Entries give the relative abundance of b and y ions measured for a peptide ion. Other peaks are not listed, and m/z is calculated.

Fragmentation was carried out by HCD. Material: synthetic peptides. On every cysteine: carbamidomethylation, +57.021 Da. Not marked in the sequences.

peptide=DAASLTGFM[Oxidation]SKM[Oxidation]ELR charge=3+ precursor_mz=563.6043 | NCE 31
175.119:130 y1
187.071:999 b2
258.108:300 b3
288.203:220 y2
345.140:90 b4
390.208:20 y6²⁺
417.246:30 y3
458.225:20 b5
463.725:50 y7²⁺
537.260:110 y8²⁺
559.272:10 b6
564.281:270 y4
565.770:380 y9²⁺
616.294:829 b7
672.836:340 y11²⁺
692.376:40 y5
716.352:619 y12²⁺
751.871:460 y13²⁺
779.408:110 y6
787.389:40 y14²⁺
926.443:70 y7
1073.512:10 y8
1130.533:50 y9
1231.581:40 y10

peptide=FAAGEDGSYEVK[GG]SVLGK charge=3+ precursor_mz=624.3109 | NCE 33
147.113:180 y1
204.134:799 y2
219.113:999 b2
290.150:90 b3
317.218:509 y3
416.287:160 y4
422.766:60 y7²⁺
503.319:529 y5
568.819:50 y9²⁺
612.335:30 y10²⁺
640.846:30 y11²⁺
698.359:80 y12²⁺
735.294:50 b8
745.457:629 y6
762.881:30 y13²⁺
791.391:110 y14²⁺
826.910:200 y15²⁺
844.525:400 y7
862.429:60 y16²⁺
973.568:500 y8
1136.631:360 y9
1223.663:160 y10
1280.684:200 y11
1395.711:100 y12

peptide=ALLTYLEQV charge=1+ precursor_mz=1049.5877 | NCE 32
185.128:740 b2
246.145:426 y2
298.213:721 b3
399.260:925 b4
562.324:999 b5
675.408:240 b6
804.450:204 b7

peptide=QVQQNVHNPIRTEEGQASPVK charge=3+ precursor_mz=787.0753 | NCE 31
147.113:500 y1
228.134:350 b2
246.181:100 y2
343.234:699 y3
356.193:200 b3
430.266:200 y4
601.312:100 y11²⁺
686.383:150 y7
706.381:849 y13²⁺
763.402:699 y14²⁺
831.932:799 y15²⁺
834.422:150 b7
881.466:250 y16²⁺
929.961:150 b16²⁺
938.487:599 y17²⁺
944.468:150 y9
948.465:150 b8
965.480:100 b17²⁺
1002.516:699 y18²⁺
1045.517:150 y10
1057.522:300 b19²⁺
1066.546:999 y19²⁺
1116.080:150 y20²⁺
1525.797:150 y14

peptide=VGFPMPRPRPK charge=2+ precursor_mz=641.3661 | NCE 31
157.097:166 b2
244.166:166 y2
304.166:250 b3
375.740:166 y6²⁺
401.218:83 b4
489.787:833 y8²⁺
497.319:416 y4
519.787:999 b9²⁺
563.321:250 y9²⁺
568.313:83 b10²⁺
591.832:250 y10²⁺
750.473:83 y6
785.413:250 b7
978.567:166 y8